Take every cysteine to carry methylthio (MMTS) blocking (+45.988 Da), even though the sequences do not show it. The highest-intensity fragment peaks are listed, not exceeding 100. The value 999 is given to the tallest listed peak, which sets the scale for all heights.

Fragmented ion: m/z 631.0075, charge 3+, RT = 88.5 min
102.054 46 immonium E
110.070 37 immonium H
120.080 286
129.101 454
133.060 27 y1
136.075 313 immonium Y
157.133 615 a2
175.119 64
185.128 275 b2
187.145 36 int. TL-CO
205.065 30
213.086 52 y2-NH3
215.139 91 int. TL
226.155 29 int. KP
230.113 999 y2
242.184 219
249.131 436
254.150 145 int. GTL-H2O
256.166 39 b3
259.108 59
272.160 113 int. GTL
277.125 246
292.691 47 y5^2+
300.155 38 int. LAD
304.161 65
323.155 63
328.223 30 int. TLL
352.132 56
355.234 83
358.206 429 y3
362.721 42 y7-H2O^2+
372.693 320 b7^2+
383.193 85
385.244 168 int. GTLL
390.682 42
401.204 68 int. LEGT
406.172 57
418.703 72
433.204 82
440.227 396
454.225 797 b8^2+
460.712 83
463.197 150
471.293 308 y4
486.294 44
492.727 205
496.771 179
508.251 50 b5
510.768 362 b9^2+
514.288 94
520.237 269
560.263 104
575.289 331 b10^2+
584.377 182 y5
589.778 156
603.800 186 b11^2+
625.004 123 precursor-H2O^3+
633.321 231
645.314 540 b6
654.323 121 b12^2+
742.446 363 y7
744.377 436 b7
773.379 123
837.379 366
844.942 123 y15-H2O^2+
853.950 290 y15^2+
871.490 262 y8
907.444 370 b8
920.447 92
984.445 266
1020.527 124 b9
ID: ALADHHVYLEGTLLKPN
How sure: very strong, 99%
Mods: none
Calculated monoisotopic mass: 1889.9999 Da
Error: +0.4 ppm
Explained intensity: 63%
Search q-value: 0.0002
Protein's organism: Heligmosomoides polygyrus
Observed mass: 1890.001 Da
Cleavage: one end was not made by the enzyme

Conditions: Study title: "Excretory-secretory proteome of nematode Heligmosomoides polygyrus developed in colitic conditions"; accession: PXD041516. Organism: Heligmosomoides polygyrus bakeri. Sample details: material: excretory-secretory products; time: L4 stage (6 days post infection). The proteins underwent trypsin digestion. Mass spectrometer: LTQ Orbitrap Elite.